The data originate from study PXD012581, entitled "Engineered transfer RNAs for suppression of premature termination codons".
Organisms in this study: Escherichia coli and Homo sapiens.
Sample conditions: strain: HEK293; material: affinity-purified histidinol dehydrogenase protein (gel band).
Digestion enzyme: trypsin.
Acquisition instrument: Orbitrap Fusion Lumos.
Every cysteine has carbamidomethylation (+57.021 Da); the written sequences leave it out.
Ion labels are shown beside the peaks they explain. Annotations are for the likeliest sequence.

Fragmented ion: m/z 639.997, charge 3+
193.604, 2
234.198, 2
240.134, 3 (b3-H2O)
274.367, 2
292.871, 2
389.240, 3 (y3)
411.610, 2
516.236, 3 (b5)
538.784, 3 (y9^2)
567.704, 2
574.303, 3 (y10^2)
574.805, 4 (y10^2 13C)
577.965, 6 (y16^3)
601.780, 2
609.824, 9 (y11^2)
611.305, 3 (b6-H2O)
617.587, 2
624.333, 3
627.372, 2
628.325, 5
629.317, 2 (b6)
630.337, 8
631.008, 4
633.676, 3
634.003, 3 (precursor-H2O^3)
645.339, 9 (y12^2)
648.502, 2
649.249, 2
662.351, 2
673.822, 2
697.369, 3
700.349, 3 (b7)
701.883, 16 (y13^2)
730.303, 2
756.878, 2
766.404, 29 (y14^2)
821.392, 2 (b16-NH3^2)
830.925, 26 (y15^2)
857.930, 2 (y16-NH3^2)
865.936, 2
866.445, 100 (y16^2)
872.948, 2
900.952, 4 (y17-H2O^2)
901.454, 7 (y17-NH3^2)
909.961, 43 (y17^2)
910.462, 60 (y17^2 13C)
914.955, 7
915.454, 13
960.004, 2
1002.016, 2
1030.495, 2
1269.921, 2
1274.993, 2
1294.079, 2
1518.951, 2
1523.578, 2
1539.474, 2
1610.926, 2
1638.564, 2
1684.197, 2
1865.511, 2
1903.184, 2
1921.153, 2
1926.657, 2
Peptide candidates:
* VSAEEIAAASERLSDELK - confident
Formula: C80H136N22O32 | Calculated mass: 1916.9691 Da | Share of listed intensity explained: 76% | Backbone bonds with an ion: 10 of 17 | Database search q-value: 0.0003 | Protein: Histidinol dehydrogenase (hisD, Q8X8T3) | Location: 68-85 | Measured neutral mass: 1916.969 Da | Order not shown by the fragments: S10-D15, E16-K18